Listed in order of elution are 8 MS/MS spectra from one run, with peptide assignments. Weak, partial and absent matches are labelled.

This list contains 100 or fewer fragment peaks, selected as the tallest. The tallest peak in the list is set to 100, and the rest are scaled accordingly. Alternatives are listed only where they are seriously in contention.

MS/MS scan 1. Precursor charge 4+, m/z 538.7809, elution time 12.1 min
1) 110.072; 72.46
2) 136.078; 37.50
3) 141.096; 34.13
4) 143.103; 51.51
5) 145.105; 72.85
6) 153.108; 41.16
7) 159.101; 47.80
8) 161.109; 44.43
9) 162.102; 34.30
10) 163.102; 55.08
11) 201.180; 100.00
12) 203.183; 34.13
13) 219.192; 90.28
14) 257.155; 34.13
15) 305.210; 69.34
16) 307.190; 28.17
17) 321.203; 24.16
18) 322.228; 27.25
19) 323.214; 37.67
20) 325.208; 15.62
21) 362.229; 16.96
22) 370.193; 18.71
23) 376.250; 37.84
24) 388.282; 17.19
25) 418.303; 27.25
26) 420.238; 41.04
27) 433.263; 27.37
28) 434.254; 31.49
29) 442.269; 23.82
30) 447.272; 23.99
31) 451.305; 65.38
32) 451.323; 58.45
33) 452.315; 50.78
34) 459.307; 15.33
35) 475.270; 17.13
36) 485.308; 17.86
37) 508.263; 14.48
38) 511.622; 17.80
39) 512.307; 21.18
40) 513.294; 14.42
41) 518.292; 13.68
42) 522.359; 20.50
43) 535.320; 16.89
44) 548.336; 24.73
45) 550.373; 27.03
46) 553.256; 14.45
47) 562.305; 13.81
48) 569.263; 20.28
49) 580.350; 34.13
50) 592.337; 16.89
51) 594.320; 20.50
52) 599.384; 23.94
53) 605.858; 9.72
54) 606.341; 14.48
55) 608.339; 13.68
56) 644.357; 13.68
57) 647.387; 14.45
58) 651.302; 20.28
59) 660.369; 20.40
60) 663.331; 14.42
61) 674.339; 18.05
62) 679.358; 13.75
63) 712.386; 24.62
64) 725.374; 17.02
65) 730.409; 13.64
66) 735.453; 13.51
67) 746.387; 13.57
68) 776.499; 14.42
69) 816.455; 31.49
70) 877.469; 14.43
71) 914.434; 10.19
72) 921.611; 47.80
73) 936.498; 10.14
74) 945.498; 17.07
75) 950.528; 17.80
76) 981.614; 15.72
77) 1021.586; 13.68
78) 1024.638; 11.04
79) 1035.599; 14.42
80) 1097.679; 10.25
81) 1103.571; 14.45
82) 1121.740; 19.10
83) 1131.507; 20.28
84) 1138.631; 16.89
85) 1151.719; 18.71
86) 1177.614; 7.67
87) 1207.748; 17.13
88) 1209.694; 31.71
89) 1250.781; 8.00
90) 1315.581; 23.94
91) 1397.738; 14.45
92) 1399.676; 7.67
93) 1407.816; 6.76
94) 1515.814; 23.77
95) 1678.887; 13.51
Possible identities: no reliable match
Measured neutral mass: 2151.094 Da

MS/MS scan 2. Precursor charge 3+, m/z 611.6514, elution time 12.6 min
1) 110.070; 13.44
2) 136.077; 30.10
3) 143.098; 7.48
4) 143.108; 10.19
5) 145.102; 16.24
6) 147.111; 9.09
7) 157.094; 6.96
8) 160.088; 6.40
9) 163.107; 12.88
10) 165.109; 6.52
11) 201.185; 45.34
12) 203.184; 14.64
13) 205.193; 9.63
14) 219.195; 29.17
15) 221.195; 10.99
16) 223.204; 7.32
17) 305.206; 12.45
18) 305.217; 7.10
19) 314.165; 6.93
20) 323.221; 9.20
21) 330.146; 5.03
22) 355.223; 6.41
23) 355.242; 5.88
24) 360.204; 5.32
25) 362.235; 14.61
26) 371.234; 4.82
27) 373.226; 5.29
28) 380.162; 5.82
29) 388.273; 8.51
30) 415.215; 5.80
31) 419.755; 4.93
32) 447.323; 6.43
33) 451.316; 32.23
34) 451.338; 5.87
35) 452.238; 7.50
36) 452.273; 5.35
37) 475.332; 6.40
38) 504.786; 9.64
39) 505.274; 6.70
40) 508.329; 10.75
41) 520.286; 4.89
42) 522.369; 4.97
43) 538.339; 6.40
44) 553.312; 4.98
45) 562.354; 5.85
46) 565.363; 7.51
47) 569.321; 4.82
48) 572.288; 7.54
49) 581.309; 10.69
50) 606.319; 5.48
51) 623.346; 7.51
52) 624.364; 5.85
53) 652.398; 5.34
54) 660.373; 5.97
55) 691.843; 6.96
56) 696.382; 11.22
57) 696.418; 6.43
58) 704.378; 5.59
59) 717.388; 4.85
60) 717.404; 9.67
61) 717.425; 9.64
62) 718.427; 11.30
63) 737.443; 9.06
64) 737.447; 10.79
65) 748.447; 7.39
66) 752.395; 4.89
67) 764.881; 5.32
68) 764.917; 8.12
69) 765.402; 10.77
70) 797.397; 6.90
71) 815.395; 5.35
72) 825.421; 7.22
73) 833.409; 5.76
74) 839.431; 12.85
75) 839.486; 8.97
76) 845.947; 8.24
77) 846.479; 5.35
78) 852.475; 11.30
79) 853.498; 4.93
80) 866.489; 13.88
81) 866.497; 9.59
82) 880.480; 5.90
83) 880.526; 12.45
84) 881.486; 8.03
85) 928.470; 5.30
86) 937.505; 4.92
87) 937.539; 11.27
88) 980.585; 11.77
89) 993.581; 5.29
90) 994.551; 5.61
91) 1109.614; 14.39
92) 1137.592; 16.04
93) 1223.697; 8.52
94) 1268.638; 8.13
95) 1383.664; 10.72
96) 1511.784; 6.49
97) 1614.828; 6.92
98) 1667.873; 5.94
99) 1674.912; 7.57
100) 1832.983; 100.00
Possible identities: none found
Measured neutral mass: 1831.932 Da

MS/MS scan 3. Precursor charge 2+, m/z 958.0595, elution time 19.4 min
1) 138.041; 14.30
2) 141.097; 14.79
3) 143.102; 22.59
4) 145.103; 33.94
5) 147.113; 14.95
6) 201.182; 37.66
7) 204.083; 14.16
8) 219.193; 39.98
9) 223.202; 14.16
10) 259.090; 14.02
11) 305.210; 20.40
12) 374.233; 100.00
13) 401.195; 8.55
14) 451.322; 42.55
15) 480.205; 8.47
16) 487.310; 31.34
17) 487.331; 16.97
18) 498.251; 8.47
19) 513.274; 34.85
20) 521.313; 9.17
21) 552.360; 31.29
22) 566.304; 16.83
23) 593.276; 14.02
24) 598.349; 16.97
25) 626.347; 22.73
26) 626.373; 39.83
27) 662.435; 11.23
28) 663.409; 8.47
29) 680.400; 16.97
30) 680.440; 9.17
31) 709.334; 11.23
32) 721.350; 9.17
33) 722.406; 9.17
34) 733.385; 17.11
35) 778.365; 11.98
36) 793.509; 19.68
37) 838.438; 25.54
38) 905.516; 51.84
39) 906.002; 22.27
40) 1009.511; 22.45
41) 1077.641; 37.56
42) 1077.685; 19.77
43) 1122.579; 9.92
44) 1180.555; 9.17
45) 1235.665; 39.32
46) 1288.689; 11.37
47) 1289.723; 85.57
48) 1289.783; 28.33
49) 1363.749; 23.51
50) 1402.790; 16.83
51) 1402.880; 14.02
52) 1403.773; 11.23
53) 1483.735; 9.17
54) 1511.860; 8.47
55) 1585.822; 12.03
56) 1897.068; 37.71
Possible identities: no peptide assigned
Measured neutral mass: 1914.104 Da

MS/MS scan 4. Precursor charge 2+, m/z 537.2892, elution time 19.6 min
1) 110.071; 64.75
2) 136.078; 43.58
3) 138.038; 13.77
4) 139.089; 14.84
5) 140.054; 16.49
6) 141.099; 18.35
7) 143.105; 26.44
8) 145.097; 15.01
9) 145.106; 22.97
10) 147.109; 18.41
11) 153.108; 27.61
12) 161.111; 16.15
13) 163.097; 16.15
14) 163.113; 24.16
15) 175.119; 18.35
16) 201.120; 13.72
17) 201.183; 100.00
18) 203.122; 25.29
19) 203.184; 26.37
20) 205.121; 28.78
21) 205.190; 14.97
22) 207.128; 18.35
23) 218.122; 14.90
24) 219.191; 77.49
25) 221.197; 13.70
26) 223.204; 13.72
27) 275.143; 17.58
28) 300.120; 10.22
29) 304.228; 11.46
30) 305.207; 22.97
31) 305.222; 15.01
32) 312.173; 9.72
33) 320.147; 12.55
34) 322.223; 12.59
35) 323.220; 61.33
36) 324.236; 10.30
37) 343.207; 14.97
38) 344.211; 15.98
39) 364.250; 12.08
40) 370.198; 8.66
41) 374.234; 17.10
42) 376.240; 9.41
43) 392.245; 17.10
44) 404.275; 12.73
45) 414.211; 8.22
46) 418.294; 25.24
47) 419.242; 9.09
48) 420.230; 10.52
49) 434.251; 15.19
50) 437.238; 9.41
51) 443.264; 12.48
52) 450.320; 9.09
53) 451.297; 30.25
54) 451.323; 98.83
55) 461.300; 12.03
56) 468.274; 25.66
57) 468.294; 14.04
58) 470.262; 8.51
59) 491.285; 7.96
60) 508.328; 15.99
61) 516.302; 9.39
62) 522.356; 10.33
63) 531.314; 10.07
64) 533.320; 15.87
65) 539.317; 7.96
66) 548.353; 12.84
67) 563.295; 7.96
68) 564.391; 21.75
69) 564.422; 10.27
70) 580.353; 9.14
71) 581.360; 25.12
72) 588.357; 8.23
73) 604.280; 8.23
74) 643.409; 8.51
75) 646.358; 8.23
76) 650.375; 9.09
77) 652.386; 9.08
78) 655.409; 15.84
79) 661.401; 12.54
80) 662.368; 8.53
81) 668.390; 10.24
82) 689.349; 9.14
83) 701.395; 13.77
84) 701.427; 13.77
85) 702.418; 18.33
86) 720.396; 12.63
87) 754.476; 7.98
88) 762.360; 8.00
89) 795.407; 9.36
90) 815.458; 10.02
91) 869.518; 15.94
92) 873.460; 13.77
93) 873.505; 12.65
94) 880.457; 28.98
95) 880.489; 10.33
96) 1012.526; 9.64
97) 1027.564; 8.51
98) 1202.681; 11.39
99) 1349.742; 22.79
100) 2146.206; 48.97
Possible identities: no reliable match
Measured neutral mass: 1072.564 Da

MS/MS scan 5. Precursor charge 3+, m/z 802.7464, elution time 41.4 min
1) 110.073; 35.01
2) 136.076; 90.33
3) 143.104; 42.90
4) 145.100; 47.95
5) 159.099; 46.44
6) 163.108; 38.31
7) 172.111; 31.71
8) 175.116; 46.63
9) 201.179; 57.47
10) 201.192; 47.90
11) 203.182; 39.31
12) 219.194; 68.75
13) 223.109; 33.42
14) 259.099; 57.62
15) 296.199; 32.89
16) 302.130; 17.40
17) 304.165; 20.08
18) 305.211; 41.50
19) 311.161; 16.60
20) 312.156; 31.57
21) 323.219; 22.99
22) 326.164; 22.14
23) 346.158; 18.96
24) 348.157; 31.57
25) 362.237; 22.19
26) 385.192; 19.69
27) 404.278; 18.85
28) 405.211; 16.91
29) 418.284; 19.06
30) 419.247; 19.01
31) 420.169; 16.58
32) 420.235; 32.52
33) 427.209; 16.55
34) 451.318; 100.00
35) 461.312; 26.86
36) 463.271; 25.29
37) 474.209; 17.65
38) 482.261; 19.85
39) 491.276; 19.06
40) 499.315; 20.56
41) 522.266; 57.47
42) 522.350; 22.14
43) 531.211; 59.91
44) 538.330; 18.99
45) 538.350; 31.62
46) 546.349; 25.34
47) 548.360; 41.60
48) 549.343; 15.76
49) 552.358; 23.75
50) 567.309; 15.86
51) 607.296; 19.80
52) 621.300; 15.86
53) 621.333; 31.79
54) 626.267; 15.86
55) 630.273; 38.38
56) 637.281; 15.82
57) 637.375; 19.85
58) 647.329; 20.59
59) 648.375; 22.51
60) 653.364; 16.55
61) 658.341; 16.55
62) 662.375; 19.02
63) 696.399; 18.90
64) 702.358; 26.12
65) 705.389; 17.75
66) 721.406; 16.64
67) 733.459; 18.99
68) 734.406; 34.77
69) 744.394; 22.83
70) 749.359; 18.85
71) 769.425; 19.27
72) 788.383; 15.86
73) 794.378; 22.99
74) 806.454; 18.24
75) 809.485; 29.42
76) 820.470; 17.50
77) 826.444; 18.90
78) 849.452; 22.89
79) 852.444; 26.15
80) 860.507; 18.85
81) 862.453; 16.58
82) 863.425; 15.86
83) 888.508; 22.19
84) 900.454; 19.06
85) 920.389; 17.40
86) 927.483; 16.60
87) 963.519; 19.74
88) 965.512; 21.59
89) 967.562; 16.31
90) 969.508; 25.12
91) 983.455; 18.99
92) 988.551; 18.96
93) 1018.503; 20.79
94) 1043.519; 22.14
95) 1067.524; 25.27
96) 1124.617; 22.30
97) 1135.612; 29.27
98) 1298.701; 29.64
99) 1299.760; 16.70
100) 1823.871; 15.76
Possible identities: no peptide assigned
Measured neutral mass: 2405.217 Da

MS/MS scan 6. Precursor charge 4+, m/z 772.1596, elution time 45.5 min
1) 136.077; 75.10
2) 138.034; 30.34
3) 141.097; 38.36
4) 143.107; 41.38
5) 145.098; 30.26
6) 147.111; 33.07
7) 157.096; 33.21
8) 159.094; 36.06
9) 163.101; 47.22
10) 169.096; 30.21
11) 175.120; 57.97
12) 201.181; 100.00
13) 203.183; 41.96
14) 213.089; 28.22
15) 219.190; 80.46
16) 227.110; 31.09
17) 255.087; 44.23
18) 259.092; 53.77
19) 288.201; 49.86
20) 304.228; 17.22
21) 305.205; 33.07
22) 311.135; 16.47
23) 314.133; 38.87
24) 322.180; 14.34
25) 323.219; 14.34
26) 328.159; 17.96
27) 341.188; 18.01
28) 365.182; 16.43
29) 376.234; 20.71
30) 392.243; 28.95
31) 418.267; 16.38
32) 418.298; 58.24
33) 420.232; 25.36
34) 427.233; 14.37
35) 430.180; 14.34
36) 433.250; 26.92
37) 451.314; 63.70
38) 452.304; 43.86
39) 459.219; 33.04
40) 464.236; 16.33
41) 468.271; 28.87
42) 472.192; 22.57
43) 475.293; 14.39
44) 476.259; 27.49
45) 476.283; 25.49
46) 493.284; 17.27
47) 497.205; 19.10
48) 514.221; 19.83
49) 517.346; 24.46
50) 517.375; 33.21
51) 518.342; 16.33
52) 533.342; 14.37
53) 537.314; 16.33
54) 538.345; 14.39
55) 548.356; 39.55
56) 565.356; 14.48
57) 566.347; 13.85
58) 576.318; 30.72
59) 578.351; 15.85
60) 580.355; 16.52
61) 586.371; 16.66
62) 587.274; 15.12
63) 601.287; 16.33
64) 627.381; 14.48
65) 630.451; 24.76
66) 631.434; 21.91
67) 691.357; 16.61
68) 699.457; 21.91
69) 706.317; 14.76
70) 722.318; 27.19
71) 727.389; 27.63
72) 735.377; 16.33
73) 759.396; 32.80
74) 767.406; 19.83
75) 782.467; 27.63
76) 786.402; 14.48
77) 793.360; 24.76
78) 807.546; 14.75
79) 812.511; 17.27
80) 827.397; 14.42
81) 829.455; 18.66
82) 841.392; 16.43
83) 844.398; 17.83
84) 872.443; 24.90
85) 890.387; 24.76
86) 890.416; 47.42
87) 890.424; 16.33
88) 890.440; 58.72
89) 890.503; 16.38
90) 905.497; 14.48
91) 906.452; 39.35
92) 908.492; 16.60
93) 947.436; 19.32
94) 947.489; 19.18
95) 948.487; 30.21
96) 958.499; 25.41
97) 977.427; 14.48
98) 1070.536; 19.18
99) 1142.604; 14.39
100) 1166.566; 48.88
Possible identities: {"[iTRAQ8plex]-IVLISGK[iTRAQ8plex]EDPETAFSPAMDAVMR": "60%"}
Measured neutral mass: 3084.609 Da
Fragment matches: 175.120 is y1, 418.298 is b1, 476.259 is y4, 517.375 is b2, 630.451 is b3, 782.467 is b9++, 793.360 is y7, 890.424 is y8

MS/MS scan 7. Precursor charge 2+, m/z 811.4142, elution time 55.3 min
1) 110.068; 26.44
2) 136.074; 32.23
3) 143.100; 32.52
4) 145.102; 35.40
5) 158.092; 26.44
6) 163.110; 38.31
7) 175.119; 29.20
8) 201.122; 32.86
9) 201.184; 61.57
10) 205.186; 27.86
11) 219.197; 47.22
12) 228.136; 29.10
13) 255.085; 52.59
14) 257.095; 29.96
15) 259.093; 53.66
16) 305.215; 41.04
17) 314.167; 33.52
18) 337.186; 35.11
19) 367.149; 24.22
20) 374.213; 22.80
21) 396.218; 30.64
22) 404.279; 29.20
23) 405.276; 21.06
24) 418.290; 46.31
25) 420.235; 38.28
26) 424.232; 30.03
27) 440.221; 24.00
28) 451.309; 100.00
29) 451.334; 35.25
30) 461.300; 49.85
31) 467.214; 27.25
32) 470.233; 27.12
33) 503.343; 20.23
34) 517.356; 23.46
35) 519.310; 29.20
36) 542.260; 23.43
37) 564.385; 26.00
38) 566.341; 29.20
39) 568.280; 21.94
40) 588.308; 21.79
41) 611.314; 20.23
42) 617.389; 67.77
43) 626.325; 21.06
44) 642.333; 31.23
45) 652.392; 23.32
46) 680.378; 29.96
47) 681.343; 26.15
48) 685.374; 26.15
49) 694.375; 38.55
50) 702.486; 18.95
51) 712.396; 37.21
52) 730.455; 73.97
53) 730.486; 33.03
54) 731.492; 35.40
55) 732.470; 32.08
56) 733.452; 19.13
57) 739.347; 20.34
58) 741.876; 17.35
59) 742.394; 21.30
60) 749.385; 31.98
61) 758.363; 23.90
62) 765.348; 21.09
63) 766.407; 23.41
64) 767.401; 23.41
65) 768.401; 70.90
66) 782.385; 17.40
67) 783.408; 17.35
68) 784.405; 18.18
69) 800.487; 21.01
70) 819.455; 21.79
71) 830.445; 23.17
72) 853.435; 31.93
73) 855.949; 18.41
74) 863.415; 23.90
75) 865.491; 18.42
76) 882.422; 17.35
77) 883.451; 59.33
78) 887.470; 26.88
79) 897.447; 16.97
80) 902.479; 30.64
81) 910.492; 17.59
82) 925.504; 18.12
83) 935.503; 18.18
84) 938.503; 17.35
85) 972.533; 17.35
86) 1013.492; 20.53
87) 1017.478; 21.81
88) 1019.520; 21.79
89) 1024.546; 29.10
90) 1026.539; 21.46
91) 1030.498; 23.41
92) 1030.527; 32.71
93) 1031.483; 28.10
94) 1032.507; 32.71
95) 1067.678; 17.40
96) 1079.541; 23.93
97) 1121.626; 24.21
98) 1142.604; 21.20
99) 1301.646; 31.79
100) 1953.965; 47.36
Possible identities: no confident match
Measured neutral mass: 1620.814 Da

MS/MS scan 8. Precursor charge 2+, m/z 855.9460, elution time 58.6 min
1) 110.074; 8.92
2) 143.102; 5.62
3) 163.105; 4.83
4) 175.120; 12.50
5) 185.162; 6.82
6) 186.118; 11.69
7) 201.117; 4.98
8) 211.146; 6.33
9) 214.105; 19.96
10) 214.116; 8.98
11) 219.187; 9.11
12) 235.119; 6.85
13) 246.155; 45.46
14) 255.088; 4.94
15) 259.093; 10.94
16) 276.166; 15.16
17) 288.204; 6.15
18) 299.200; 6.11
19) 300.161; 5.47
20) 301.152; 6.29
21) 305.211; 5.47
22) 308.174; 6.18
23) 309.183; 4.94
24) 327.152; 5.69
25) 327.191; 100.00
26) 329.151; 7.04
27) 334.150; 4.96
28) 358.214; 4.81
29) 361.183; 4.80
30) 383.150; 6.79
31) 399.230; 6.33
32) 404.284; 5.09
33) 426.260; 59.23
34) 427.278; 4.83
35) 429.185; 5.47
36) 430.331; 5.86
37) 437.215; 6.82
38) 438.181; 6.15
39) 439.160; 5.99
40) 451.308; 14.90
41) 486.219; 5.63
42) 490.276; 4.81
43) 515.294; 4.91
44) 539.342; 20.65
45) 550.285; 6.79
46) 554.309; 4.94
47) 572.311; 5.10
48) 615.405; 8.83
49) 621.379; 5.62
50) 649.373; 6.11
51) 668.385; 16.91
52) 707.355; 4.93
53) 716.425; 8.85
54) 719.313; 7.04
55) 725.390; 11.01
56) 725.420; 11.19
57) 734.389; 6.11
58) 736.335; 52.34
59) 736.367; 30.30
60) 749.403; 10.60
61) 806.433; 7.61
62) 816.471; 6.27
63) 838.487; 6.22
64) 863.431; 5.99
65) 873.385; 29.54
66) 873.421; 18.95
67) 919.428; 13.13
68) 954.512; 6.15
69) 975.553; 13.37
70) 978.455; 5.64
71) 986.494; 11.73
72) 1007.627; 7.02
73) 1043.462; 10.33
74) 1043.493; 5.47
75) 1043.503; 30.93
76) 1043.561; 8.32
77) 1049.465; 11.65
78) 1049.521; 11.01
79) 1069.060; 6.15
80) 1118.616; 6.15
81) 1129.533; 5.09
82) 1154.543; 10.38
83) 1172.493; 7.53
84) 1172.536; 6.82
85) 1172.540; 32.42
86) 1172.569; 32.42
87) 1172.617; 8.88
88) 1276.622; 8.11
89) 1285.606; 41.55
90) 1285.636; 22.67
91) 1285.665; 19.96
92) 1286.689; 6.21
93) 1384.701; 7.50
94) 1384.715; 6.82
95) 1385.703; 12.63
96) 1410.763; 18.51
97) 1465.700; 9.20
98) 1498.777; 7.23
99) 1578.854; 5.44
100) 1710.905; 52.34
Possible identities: {"[iTRAQ8plex]-C[Carbamidomethyl]AGNVVVNRFDR": "30%", "[iTRAQ8plex]-FSEAFSM[Oxidation]RFLR": "5%"}
Measured neutral mass: 1709.877 Da
Fragment matches under the best match: 175.120 is y1, 437.215 is y3, 707.355 is b4, 806.433 is y6, 1118.616 is y9, 1710.905 is precursor

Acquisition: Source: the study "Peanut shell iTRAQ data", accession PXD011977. Species sampled: Arachis hypogaea. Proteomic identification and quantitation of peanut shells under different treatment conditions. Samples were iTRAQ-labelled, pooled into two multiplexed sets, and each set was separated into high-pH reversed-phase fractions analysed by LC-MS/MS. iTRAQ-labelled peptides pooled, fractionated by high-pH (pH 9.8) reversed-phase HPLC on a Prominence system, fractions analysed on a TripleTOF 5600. Experimental condition: run type: fraction series; material: shell; extract: high-pH reversed-phase peptide fraction; itraq channels: mixed treatment conditions. Peptides were generated by digestion with trypsin. The experiment used TripleTOF 5600 as its mass spectrometer.